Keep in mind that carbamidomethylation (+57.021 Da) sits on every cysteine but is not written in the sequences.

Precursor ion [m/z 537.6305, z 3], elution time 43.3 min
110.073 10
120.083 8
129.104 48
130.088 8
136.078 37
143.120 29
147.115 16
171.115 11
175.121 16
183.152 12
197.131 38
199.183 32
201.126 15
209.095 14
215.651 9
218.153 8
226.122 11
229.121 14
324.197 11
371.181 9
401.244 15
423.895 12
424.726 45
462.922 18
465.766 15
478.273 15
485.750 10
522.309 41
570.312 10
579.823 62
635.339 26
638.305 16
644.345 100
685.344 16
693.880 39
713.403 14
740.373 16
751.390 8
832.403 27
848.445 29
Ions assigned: 175.12 (y1 +R), 215.65 (y3^2 +VR), 401.24 (y6^2 +KNE), 465.77 (y7^2 +E), 522.31 (y8^2 +L), 579.82 (y9^2 +D), 644.35 (y10^2 +E), 693.88 (y11^2 +V), 462.92 (y11^3), 324.20 (b3 +(pyro)-QIV), 635.34 (y10-H2O^2), 197.13 (a2), 201.13 (int. VE-CO), 229.12 (int. VE)
Peptide matches:
#1 (pyro)-QIVEDLEKNEVRR (0.99)
Modified residues: cyclisation to pyroglutamate on the N-terminus | Molecular formula: C68H115N21O24 | Calculated monoisotopic mass: 1609.8424 Da | Error: +16.9 ppm | Share of listed intensity explained: 47% | Protein: Polyribonucleotide nucleotidyltransferase (pnp, A0A7Z8CYB3) | Location: 299-311 | Precursor neutral mass: 1609.870 Da
Apparently also in the isolation window: IIPLCPYAK [z=2] - 147.12 (y1), 218.15 (y2), 478.27 (y4), 638.31 (y5), 751.39 (y6), 848.45 (y7)

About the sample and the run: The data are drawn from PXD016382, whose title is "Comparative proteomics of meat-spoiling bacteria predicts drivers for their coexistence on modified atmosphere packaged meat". Peptides were produced with trypsin as the protease. Measured on Q Exactive HF-X (HCD).